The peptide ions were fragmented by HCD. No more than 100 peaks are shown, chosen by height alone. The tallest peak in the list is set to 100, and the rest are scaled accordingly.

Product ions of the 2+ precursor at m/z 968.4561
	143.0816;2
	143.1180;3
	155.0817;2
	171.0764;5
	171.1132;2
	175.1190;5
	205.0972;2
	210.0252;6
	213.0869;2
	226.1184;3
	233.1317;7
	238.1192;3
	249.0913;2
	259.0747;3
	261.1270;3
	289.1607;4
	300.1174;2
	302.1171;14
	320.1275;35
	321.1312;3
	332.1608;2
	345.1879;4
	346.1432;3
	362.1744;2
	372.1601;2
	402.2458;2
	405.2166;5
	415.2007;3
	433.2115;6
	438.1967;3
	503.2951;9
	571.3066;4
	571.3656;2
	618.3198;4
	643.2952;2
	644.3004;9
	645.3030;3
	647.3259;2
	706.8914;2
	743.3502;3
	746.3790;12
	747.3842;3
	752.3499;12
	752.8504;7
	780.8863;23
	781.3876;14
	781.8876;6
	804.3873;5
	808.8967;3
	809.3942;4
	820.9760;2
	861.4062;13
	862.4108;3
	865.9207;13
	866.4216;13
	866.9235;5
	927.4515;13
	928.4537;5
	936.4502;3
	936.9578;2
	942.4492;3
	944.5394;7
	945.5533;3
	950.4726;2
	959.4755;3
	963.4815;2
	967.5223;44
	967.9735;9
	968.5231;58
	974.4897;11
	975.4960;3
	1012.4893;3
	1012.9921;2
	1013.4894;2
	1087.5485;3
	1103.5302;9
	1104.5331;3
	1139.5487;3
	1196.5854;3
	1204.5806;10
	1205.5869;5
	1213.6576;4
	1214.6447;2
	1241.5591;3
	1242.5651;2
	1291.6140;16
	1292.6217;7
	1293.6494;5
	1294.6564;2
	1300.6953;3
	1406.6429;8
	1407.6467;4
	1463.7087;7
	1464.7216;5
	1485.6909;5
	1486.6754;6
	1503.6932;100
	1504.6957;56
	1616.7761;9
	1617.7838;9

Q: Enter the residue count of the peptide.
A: Its length is 17 residues.

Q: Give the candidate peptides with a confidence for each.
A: ATM[+15.9949]LPDSTEIDQDTINR
Probability: 0.99
Other contenders: none found

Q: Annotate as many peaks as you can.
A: y1 +R 175.1190; y2 +N 289.1607; y3 +I 402.2458; y4 +T 503.2951; y5 +D 618.3198; y6 +Q 746.3790; y7 +D 861.4062; y8 +I 974.4897; y9 +E 1103.5302; y10 +T 1204.5806; y11 +S 1291.6140; y12 +D 1406.6429; y13 +P 1503.6932; y13++ 752.3499; y14 +L 1616.7761; y14++ 808.8967; b3 +ATM[+15.9949] 320.1275; b4 +L 433.2115; y13-H2O 1485.6909; y13-NH3 1486.6754; y13-H2O++ 743.3502; b2-H2O 155.0817; b3-H2O 302.1171; b4-H2O 415.2007; a4 405.2166; p-CH4SO++ 936.4502; internal PD 213.0869; internal M[+15.9949]L-CO 233.1317; internal TM[+15.9949] 249.0913; internal M[+15.9949]L 261.1270; internal PDS 300.1174; internal TM[+15.9949]L 362.1744; internal PDSTEI 643.2952; b3 M+1 321.1312; y6 M+1 747.3842; y13++ M+1 752.8504; y14++ M+1 809.3942; y7 M+1 862.4108; p-CH4SO++ M+1 936.9578; y8 M+1 975.4960; y9 M+1 1104.5331; y10 M+1 1205.5869; y11 M+1 1292.6217; y12 M+1 1407.6467; y13 M+1 1504.6957; y14 M+1 1617.7838

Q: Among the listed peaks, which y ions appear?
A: y1, y2, y3, y4, y5, y6, y7, y8, y9, y10, y11, y12, y13 and y14.

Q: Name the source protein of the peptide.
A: Collagen alpha-2(VI) chain (COL6A2, P12110), residues 217 to 233.

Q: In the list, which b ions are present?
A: b3 and b4.

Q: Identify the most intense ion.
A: Ion y13 is the peak at m/z 1503.6932: the last 13 residues (PDSTEIDQDTINR), charge 1+.